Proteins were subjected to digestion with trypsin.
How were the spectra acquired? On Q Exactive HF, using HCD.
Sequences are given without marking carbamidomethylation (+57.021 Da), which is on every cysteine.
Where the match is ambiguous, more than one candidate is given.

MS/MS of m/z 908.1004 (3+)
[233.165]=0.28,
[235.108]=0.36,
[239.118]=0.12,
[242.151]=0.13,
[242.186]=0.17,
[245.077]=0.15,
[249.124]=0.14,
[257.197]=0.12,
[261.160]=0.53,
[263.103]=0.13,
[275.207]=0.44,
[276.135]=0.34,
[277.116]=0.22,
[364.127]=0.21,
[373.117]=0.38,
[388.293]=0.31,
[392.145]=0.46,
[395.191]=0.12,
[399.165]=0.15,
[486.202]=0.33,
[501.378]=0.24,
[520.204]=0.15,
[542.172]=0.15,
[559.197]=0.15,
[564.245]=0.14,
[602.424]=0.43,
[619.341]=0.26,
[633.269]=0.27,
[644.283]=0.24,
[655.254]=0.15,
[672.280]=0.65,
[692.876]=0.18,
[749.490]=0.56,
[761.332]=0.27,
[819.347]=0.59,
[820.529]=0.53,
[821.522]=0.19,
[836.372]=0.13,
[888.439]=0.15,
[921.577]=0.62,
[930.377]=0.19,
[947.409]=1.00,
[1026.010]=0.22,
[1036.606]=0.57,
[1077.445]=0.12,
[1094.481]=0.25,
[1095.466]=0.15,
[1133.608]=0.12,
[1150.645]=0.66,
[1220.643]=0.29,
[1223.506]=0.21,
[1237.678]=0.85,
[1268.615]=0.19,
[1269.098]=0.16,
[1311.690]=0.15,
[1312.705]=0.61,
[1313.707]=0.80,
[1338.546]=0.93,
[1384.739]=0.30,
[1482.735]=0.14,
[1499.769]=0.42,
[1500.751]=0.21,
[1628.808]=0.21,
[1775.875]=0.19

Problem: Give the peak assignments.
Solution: y2 at 275.21 | y3 at 388.29 | y4 at 501.38 | y5 at 602.42 | y6 at 749.49 | y7 at 820.53 | y8 at 921.58 | y9 at 1036.61 | y10 at 1150.65 | y11 at 1237.68 | y11++ at 619.34 | y12 at 1384.74 | y12++ at 692.88 | y13 at 1499.77 | y14 at 1628.81 | y15 at 1775.88 | y15++ at 888.44 | y17++ at 1026.01 | y21++ at 1268.62 | b3 at 399.17 | b4 at 559.20 | b5 at 672.28 | b6 at 819.35 | b7 at 947.41 | b8 at 1094.48 | b9 at 1223.51 | b10 at 1338.55 | y2-H2O at 257.20 | y10-NH3 at 1133.61 | y11-NH3 at 1220.64 | y13-NH3 at 1482.74 | b7-NH3 at 930.38 | b8-NH3 at 1077.45 | a5 at 644.28 | IF-CO internal at 233.17 | FS internal at 235.11 | LK internal at 242.19 | ED internal at 245.08 | FT internal at 249.12 | IF internal at 261.16 | DF internal at 263.10 | FQ internal at 276.14 | FE internal at 277.12 | PDC internal at 373.12 | FED internal at 392.15 | PDCI internal at 486.20 | QFED internal at 520.20 | PDCIF internal at 633.27 | PDCIFQ internal at 761.33

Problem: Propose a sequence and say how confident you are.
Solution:
* WPDCIFQFEDFSNDTAFTLLKK (secure, 99%)

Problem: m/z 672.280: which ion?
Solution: m/z 672.280 is labelled b5, which refers to the first 5 residues (WPDCI), charge 1+.

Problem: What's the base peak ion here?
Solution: What appears at m/z 947.409 is b7, namely the first 7 residues (WPDCIFQ), charge 1+.

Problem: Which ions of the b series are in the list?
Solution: b3, b4, b5, b6, b7, b8, b9 and b10.

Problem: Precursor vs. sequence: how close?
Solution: Calculated m/z: 908.1001; error: +0.3 ppm.